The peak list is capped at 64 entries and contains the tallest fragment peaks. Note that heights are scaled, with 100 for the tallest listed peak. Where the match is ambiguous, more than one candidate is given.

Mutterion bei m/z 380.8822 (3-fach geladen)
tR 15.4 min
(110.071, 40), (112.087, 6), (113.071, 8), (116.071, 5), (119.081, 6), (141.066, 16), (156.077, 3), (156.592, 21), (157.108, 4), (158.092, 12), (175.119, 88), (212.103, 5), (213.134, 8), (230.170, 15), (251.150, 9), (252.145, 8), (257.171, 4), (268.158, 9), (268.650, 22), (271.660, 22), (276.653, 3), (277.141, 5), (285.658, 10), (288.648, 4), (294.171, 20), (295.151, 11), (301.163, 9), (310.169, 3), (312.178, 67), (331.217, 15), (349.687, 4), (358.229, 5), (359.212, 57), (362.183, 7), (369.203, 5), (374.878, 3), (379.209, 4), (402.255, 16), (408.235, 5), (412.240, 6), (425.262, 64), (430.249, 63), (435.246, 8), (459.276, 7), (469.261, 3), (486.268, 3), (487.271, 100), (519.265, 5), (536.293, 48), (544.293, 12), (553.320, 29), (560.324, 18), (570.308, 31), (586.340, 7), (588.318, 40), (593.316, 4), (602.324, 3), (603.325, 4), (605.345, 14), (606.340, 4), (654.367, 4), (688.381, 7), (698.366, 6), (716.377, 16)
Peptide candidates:
1. [TMT6plex]-EAGTQLHR (confidence 0.99)
Modifications: a TMT 6/10/11-plex tag on the N-terminus
Elemental formula: C45[13C]4H82N15[15N]O15
Monoisotopic mass: 1139.6250 Da
Protein match: Peroxisomal sarcosine oxidase (Pipox, Q9D826)
Location: 81-88
Measured neutral mass: 1139.625 Da
Assigned peaks: 487.27 [b3]; 175.12 [y1]; 312.18 [y2]; 425.26 [y3]; 430.25 [b2]; 359.21 [b1]; 536.29 [y4-NH3]; 588.32 [b4]; 110.07 [Imm-H]; 570.31 [b4-H2O]; 553.32 [y4]; 268.65 [y4-NH3++]; 156.59 [y2++]; 560.32 [a4]; 402.26 [a2]; 716.38 [b5]; 331.22 [a1]; 230.17 [intact tag]; 158.09 [y1-NH3]; 295.15 [y2-NH3]; 251.15 [int LH]; 213.13 [y3++]; 459.28 [a3]; 688.38 [a5]; 112.09 [Imm-R-NH3]; 698.37 [b5-H2O]; 412.24 [b2-H2O]; 408.24 [y3-NH3]; 379.21 [int QLH]; 654.37 [y5]; 157.11 [y1-H2O]; 469.26 [b3-H2O]; 374.88 [parent-H2O+++]

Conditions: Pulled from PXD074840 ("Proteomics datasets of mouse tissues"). The sample originates from Mus musculus. Experimental condition: strain: C57BL/6N; sex: male and female mixed in TMT set. Digestion was done with trypsin. The instrument in this experiment was Orbitrap Exploris 240; ions were fragmented by HCD.